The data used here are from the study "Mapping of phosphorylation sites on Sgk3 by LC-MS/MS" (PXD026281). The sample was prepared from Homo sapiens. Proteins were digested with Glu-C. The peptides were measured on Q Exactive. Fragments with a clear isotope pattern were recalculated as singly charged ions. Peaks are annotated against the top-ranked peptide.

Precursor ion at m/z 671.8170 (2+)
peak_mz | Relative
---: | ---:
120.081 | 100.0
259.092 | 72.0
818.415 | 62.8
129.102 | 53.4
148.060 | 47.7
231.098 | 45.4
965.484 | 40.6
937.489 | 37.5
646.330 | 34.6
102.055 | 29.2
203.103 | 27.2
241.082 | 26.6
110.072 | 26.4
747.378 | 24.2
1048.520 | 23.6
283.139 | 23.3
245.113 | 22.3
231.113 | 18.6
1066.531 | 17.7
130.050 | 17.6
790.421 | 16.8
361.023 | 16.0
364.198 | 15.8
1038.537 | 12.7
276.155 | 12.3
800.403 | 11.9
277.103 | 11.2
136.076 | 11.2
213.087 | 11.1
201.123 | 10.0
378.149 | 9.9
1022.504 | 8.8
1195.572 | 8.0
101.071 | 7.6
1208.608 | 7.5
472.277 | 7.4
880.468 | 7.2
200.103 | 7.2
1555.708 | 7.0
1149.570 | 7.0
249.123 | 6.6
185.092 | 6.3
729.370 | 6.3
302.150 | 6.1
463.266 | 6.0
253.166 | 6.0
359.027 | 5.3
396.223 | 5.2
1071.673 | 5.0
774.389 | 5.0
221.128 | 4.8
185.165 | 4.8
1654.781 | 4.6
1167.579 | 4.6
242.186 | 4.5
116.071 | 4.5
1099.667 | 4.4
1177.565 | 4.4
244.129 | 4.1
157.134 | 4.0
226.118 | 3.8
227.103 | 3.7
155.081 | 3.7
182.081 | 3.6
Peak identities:
imm(F)	120.08
y(2)-H2O	259.09
b(7)	818.42
y(1)	148.06
internal TE	231.10
b(8)	965.48
a(8)	937.49
b(5)	646.33
imm(E)	102.06
internal TE-CO	203.10
b(6)	747.38
b(9)-H2O	1048.52
internal FT-H2O	231.11
b(9)	1066.53
y(1)-H2O	130.05
a(7)	790.42
a(9)	1038.54
b(7)-H2O	800.40
y(2)	277.10
internal TE-H2O	213.09
y(3)	378.15
b(10)	1195.57
internal FT	249.12
b(6)-H2O	729.37
b(2)-NH3	253.17
internal FT-CO	221.13
a(10)	1167.58
b(10)-H2O	1177.57
Best candidate: IRNFDTAFTEE
Est. probability: 99%
Alternative assignments: none found
Monoisotopic mass: 1341.6201 Da; Mass error: -0.5 ppm; Share of listed intensity explained: 66%; Bonds covered: 6 of 10; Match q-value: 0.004; Species: Homo sapiens; Precursor neutral mass: 1341.619 Da